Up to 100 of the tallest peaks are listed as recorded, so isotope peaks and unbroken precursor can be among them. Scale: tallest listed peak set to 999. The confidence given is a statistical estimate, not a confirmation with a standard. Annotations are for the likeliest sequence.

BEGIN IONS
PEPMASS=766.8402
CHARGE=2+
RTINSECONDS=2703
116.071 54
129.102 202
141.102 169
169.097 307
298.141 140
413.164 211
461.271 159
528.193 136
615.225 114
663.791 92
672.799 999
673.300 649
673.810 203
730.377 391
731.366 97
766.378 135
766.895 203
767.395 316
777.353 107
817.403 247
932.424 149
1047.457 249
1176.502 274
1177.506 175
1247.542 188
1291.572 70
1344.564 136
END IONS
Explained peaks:
  129.102 y1-H2O
  141.102 internal PA-CO
  169.097 internal PA
  298.141 internal PAE
  413.164 internal PAED
  461.271 y4
  528.193 internal PAEDD
  615.225 internal PAEDDS
  663.791 y13-H2O^2
  672.799 y13^2
  673.300 y13^2 iso1
  730.377 y7
  817.403 y8
  932.424 y9
  1047.457 y10
  1176.502 y11
  1177.506 y11 iso1
  1247.542 y12
Likeliest peptide: STPAEDDSPGDSQVK
P(correct): 99%
Modifications: none; Chemical formula: C61H97N17O29; Matched intensity: 79%; Cleavages seen: 8 of 14; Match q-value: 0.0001; Protein's organism: Homo sapiens

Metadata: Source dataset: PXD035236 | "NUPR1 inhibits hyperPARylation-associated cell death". organism=Homo sapiens. The study identifies proteins that bind the stress protein NUPR1 in pancreatic cancer MiaPaCa-2 cells. Flag- or GFP-tagged NUPR1, or control constructs, were immunoprecipitated with anti-Flag or GFP-Trap beads from cells grown normally or under 24 h glucose starvation. Eluates were analysed by LC-MS/MS. Sample conditions: strain: MiaPaCa-2; material: cell lysate immunoprecipitate; genotype: GFP-NUPR1 overexpression; treatment: glucose starvation; time: 24 h; extract: anti-GFP immunoprecipitation (GFP-Trap). Protein cleavage by trypsin. Tandem mass spectra were obtained on Q Exactive Plus by means of HCD fragmentation.